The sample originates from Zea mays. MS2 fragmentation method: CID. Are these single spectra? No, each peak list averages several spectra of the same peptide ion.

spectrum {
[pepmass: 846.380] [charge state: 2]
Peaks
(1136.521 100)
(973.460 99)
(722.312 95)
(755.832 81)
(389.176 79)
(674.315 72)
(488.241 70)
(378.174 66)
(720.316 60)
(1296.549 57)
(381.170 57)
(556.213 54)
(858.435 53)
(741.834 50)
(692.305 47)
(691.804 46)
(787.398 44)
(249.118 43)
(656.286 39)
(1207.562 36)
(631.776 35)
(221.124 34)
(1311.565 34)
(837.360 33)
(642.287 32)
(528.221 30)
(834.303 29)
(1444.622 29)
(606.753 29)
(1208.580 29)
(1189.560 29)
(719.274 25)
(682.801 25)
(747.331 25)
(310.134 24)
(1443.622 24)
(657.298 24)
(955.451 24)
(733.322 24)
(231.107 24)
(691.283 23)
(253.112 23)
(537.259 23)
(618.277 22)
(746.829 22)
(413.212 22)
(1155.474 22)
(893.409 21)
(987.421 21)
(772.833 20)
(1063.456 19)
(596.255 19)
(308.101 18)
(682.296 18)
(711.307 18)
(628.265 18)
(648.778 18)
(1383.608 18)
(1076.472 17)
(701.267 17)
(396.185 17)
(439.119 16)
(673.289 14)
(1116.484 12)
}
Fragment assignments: 253.11: y2 | 310.13: y3 | 381.17: y4 | 537.26: y6 | 674.32: y7 | 787.40: y8 | 858.44: y9 | 973.46: y10 | 1136.52: y11 | 1296.55: y12 | 648.78: y12^2 | 1443.62: y13 | 722.31: y13^2 | 772.83: y14^2 | 249.12: b2 | 396.19: b3 | 556.21: b4 | 719.27: b5 | 834.30: b6 | 1155.47: b9 | 606.75: b10^2 | 1311.57: b11 | 656.29: b11^2 | 691.80: b12^2 | 720.32: b13^2 | 755.83: b14^2 | 955.45: y10-18 | 231.11: b2-18 | 378.17: b3-18 | 701.27: b5-18 | 682.80: b12-18^2 | 711.31: b13-18^2 | 746.83: b14-18^2 | 221.12: a2 | 528.22: a4 | 691.28: a5 | 837.36: prec-18^2 | 308.10: internal FC[Carbamidomethyl] | 439.12: internal C[Carbamidomethyl]YD | 692.31: b12^2 iso1 | 747.33: b14-18^2 iso1 | 1444.62: y13 iso1
Best candidate: FTFC[Carbamidomethyl]YDALHGVAGAY
Posterior probability: 99%
Intensity explained: 72%
Residues the ladder does not order: none